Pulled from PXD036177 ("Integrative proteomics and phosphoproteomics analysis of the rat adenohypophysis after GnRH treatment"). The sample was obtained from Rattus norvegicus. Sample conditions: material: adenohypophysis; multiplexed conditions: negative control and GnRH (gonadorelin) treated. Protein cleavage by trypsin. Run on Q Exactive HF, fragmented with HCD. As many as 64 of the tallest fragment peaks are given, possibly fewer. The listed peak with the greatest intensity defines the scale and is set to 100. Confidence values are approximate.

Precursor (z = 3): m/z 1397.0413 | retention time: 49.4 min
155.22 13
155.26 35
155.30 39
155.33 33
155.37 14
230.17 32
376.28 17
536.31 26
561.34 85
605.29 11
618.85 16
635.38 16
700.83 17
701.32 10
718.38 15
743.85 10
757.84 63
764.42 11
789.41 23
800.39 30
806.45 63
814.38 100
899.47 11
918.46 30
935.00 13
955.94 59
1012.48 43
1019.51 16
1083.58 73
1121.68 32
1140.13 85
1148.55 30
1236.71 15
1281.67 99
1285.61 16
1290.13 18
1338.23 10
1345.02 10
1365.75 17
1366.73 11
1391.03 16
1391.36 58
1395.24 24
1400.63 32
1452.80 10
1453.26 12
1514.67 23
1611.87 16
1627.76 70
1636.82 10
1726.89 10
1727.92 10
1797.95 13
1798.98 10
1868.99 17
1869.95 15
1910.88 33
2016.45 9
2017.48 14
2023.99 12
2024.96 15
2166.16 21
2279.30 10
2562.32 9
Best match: [TMT6plex]-SQC[Carbamidomethyl]LAETEHDNIPADLPSIAADFVEDK[TMT6plex]EVC[Carbamidomethyl]K[TMT6plex] (leaning, 75%)
Measured neutral mass: 4188.102 Da
Assigned peaks: 230.17 (cleaved tag); 376.28 (y1); 536.31 (y2); 561.34 (y5++); 605.29 (b3); 618.85 (y6++); 635.38 (y3); 700.83 (b10++); 718.38 (b4); 757.84 (b11++); 764.42 (y4); 789.41 (b5); 806.45 (y9++); 814.38 (b12++); 899.47 (y11++); 918.46 (b6); 935.00 (y12++); 955.94 (b15++); 1012.48 (b16++); 1019.51 (b7); 1083.58 (y15++); 1121.68 (y5); 1140.13 (y16++); 1148.55 (b8); 1236.71 (y6); 1281.67 (y19++); 1285.61 (b9); 1338.23 (y20++); 1365.75 (y7); 1391.03 (precursor-H2O+++); 1391.36 (precursor-NH3+++); 1395.24 (y21++); 1400.63 (b10); 1514.67 (b11); 1611.87 (y9); 1627.76 (b12); 1726.89 (y10); 1797.95 (y11); 1868.99 (y12); 1910.88 (b15); 2166.16 (y15); 2562.32 (y19)